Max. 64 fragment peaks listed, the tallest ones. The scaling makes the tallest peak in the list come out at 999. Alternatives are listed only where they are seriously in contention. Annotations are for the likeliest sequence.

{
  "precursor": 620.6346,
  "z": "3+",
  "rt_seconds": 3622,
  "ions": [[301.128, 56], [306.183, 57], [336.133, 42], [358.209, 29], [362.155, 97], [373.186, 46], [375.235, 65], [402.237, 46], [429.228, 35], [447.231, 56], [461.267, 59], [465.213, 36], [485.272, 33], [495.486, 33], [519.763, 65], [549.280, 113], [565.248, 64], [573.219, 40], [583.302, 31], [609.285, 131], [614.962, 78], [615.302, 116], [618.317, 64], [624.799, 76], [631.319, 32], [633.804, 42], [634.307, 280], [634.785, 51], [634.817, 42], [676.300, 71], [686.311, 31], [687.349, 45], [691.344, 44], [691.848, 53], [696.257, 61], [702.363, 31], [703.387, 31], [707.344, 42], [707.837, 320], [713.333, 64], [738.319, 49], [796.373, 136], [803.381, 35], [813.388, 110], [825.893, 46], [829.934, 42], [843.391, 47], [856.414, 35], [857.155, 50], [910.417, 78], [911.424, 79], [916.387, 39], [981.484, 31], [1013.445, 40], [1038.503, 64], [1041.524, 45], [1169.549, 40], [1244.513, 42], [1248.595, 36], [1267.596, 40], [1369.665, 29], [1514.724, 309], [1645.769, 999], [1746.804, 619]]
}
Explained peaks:
mz,ion
402.237,y4
618.317,y6 +DT
910.417,y8 +YE
1038.503,y9 +K
519.763,y9^2
1169.549,y10 +M
633.804,y11^2 +P
707.344,y12^2 +F
1514.724,y13 +T
1645.769,y14 +M
1746.804,y15 +T
447.231,b4
691.344,b6 +FP
485.272,y5-H2O
1248.595,y11-H2O
624.799,y11-H2O^2
614.962,prec-NH3^3
615.302,prec-NH3^3 iso1
911.424,y8 iso1
Leading candidate: LTMTFPMKYEDTPSAK [99%]
Theoretical neutral mass: 1858.8845 Da
Precursor mass error: -1.4 ppm
Share of listed intensity explained: 50%
Backbone bonds with an ion: 10 of 15
Protein's organism: Flavobacterium johnsoniae
Order not shown by the fragments: Y9-E10, D11-T12, P13-K16

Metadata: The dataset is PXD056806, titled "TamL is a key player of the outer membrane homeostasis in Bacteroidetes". The origin of the sample is Flavobacterium johnsoniae. Sample conditions: medium: CYE medium. Proteolysis: trypsin. MS/MS acquired on timsTOF Pro.